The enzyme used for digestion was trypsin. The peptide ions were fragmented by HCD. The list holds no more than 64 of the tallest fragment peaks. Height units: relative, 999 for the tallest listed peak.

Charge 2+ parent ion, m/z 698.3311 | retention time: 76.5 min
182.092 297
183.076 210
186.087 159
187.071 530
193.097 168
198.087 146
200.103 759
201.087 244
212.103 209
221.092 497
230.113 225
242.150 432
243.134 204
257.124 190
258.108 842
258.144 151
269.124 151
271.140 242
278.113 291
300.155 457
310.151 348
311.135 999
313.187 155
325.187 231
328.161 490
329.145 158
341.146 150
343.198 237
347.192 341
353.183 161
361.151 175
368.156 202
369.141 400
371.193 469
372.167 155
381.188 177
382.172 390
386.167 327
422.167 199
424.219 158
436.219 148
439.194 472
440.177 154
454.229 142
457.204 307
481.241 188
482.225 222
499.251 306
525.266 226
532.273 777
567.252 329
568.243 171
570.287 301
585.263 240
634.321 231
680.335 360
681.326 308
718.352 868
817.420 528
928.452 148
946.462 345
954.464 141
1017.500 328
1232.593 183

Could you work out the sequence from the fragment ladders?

Neutral precursor mass: 1394.648 Da, from m/z 698.3311 at charge 2+.

From the C-terminus, the y series, with water plus one proton (19.018) as its origin:
y? 347.192: +328.174 = a stretch that the mass alone does not identify
y? 532.273: +185.081 = a gap that may be A + N, or G + Q (this step gives no order)
y? 718.352: +186.079 = W
y? 817.420: +99.068 = V
y? 946.462: +129.042 = E
y? 1017.500: +71.038 = A
y? 1232.593: +215.093 = a gap that may be N + T, or Q + S (this step gives no order)
Subtracting the last y ion from MH+: 163.06 = Y

b series read N-terminus first; origin at a proton (1.007):
b2 221.092: +220.085 = a gap that may be G + Y (this step gives no order)
b3 278.113: +57.021 = G

From b 221.092, y 1232.593 and the neutral mass: 57.02 = G
From b 278.113, y 1017.500 and the neutral mass: 101.05 = T

From these steps alone: YGGTAEVW[gap 185.081][gap 328.174].

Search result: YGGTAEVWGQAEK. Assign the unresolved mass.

GQ weighs 185.080, for the gap of 185.081.
AEK weighs 328.175, for the gap of 328.174.
Peptide mass: 1394.647 Da (calculated).

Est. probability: 0.99
Annotated peaks:
347.192 y3
532.273 y5
718.352 y6
817.420 y7
946.462 y8
1017.500 y9
1232.593 y12
221.092 b2
278.113 b3
258.144 y2-H2O
928.452 y8-H2O
361.151 b4-H2O
193.097 a2
212.103 int. GTA-H2O
230.113 int. GTA
257.124 int. GQA
300.155 int. AEV
311.135 int. QAE-H2O
329.145 int. QAE
372.167 int. WGQ
386.167 int. GQAE